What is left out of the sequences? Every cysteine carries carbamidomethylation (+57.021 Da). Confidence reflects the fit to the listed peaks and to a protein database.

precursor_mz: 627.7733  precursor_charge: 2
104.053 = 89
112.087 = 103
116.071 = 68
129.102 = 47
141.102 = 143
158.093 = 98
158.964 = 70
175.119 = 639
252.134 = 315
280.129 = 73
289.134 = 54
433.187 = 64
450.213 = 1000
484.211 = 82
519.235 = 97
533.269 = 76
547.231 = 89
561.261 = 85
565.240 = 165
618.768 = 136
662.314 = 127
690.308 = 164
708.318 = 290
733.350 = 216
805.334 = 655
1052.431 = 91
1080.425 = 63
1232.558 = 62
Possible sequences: no reliable match
Measured neutral mass: 1253.532 Da

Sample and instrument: The proteins underwent trypsin digestion.